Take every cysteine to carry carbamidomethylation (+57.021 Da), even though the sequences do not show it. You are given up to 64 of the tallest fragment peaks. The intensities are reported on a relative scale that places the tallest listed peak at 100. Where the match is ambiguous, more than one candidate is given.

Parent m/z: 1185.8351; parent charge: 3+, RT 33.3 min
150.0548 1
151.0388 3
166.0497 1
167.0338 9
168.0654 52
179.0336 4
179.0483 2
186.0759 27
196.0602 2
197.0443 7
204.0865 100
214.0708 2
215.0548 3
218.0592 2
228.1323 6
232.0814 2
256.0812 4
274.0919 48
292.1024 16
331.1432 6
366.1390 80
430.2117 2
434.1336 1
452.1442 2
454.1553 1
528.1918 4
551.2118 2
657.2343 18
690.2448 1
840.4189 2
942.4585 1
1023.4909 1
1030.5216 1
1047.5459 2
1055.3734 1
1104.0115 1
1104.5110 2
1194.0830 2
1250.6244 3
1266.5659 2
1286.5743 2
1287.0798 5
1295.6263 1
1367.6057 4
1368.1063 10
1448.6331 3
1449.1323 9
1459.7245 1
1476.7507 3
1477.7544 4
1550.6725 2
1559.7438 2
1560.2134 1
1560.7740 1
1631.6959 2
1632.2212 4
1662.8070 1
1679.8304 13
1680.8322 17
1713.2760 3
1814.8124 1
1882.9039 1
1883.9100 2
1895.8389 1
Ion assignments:
m/z 1047.55: y9
m/z 218.06: b2
m/z 331.14: b3
m/z 430.21: b4
m/z 1030.52: y9-NH3
m/z 168.07: HexNAc-2H2O oxonium
m/z 186.08: HexNAc-H2O oxonium
m/z 204.09: HexNAc oxonium
m/z 366.14: HexHexNAc oxonium
m/z 528.19: Hex2HexNAc oxonium
m/z 840.42: Y1++
m/z 1104.01: Y4++
m/z 1476.75: Y0
m/z 1679.83: Y1
m/z 1882.90: Y2
m/z 1104.51: Y4++ M+1
m/z 1477.75: Y0 M+1
m/z 1680.83: Y1 M+1
m/z 1883.91: Y2 M+1
Peptide matches:
#1 CGLVPVLAENYNK, glycosylated (about 2077 Da of glycan, composition uncertain), taking the precursor as the M+2 isotope peak (very likely)
Neutral mass: 3554.483 Da

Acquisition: Sample conditions: material: serum. The protein sample was treated with trypsin for digestion. Fragmentation: HCD.